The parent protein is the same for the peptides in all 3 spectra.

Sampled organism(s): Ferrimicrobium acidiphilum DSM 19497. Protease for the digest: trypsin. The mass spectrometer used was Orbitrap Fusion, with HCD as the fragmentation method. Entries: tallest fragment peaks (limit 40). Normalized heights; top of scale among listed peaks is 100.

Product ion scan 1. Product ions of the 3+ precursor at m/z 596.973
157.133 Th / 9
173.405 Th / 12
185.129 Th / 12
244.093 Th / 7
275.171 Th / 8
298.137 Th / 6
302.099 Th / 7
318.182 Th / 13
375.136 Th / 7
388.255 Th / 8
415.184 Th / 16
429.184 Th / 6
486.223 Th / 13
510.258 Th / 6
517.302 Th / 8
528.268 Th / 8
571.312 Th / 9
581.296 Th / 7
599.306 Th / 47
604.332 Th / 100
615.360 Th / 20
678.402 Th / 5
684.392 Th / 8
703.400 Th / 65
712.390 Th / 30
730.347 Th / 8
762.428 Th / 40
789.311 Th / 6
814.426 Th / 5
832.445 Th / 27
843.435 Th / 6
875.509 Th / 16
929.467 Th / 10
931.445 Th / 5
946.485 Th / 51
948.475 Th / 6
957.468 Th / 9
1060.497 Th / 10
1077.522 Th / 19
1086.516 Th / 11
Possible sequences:
1. LAIDDALMNEVSEIQK - 99%
Annotation:
157.133 Th / 9 a2
173.405 Th / 12 ?
185.129 Th / 12 b2
244.093 Th / 7 internal NE
275.171 Th / 8 y2
298.137 Th / 6 ?
302.099 Th / 7 internal DDA
318.182 Th / 13 ?
375.136 Th / 7 internal MNE
388.255 Th / 8 y3
415.184 Th / 16 internal AIDD
429.184 Th / 6 ?
486.223 Th / 13 ?
510.258 Th / 6 b5-H2O
517.302 Th / 8 y4
528.268 Th / 8 b5
571.312 Th / 9 a6
581.296 Th / 7 b6-H2O
599.306 Th / 47 b6
604.332 Th / 100 y5
615.360 Th / 20 ?
678.402 Th / 5 ?
684.392 Th / 8 a7
703.400 Th / 65 y6
712.390 Th / 30 b7
730.347 Th / 8 ?
762.428 Th / 40 ?
789.311 Th / 6 ?
814.426 Th / 5 y7-H2O
832.445 Th / 27 y7
843.435 Th / 6 b8
875.509 Th / 16 ?
929.467 Th / 10 y8-NH3
931.445 Th / 5 ?
946.485 Th / 51 y8
948.475 Th / 6 ?
957.468 Th / 9 b9
1060.497 Th / 10 y9-NH3
1077.522 Th / 19 y9
1086.516 Th / 11 b10
Apparently also in the isolation window: FGIIFGALGAAR (2+, m/z 596.85): 318.182 [b3]; 615.360 [y7]; 762.428 [y8]; 875.509 [y9]

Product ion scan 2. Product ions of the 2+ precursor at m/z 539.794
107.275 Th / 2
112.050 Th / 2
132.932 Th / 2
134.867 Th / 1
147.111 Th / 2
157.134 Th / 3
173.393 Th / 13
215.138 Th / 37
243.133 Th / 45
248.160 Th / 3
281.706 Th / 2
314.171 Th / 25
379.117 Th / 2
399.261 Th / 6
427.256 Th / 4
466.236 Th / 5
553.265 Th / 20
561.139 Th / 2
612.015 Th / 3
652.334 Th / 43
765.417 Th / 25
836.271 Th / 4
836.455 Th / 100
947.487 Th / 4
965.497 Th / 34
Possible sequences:
1. IEAIVSSMTK - 99%
Annotation:
107.275 Th / 2 ?
112.050 Th / 2 ?
132.932 Th / 2 ?
134.867 Th / 1 ?
147.111 Th / 2 y1
157.134 Th / 3 ?
173.393 Th / 13 ?
215.138 Th / 37 a2
243.133 Th / 45 b2
248.160 Th / 3 y2
281.706 Th / 2 ?
314.171 Th / 25 b3
379.117 Th / 2 ?
399.261 Th / 6 a4
427.256 Th / 4 b4
466.236 Th / 5 y4
553.265 Th / 20 y5
561.139 Th / 2 ?
612.015 Th / 3 ?
652.334 Th / 43 y6
765.417 Th / 25 y7
836.271 Th / 4 ?
836.455 Th / 100 y8
947.487 Th / 4 y9-H2O
965.497 Th / 34 y9

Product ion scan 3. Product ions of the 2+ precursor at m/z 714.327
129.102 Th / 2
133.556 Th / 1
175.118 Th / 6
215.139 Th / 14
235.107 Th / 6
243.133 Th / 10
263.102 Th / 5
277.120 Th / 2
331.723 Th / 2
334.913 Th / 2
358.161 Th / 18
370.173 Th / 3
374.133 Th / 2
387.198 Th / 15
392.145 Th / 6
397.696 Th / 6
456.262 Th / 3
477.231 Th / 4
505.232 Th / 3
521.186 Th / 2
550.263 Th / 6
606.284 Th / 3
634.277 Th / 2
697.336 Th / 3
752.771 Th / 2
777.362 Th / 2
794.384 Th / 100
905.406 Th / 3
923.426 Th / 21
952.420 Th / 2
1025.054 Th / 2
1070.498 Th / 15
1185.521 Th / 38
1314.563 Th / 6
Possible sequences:
1. LEDFEPFYPDR - 99%
Annotation:
129.102 Th / 2 ?
133.556 Th / 1 ?
175.118 Th / 6 y1
215.139 Th / 14 a2
235.107 Th / 6 internal DF-CO
243.133 Th / 10 b2
263.102 Th / 5 internal DF
277.120 Th / 2 internal FE
331.723 Th / 2 ?
334.913 Th / 2 ?
358.161 Th / 18 b3
370.173 Th / 3 y3-NH3
374.133 Th / 2 internal EDF-H2O
387.198 Th / 15 y3
392.145 Th / 6 internal EDF
397.696 Th / 6 y6(2+)
456.262 Th / 3 ?
477.231 Th / 4 a4
505.232 Th / 3 b4
521.186 Th / 2 internal EDFE
550.263 Th / 6 y4
606.284 Th / 3 ?
634.277 Th / 2 b5
697.336 Th / 3 y5
752.771 Th / 2 ?
777.362 Th / 2 y6-NH3
794.384 Th / 100 y6
905.406 Th / 3 ?
923.426 Th / 21 y7
952.420 Th / 2 ?
1025.054 Th / 2 ?
1070.498 Th / 15 y8
1185.521 Th / 38 y9
1314.563 Th / 6 y10

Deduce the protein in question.
Signal recognition particle protein (ffh, A0A0D8FVN2).

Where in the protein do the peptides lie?
LAIDDALMNEVSEIQK (192-207), LEDFEPFYPDR (276-286), IEAIVSSMTK (370-379).

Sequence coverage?
8% (37 of 444 residues).